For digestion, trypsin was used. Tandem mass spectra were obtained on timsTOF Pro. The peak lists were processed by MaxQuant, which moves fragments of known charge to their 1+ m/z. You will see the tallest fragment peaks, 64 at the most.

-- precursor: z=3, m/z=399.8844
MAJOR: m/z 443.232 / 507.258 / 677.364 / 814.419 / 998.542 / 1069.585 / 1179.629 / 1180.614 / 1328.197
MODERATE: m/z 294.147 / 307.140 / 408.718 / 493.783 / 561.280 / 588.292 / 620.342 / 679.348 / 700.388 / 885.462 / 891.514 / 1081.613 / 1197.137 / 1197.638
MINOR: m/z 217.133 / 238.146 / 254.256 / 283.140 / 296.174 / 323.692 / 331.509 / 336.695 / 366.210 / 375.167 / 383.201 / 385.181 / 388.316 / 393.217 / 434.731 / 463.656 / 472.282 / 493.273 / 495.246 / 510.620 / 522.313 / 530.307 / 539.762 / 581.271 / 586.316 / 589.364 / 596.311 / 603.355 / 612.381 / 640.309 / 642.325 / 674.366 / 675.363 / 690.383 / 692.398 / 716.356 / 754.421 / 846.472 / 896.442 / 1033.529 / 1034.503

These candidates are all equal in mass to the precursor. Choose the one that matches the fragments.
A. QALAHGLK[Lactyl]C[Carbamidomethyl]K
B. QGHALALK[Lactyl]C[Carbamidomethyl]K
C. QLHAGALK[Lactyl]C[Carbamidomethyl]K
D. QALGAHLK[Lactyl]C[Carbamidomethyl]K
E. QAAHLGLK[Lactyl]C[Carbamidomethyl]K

Chosen: A (QALAHGLK[Lactyl]C[Carbamidomethyl]K).

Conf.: 85%
Peaks accounted for:
y(2)	307.140
y(3)	507.258
y(4)	620.342
y(5)	677.364
y(6)	814.419
y(7)	885.462
y(7)(2+)	443.232
y(8)	998.542
y(9)	1069.585
b(8)	891.514
b(4)-18	366.210
b(6)-17	561.280
b(7)-17	674.366
b(9)-18	1033.529
b(9)-17	1034.503
prec	1197.638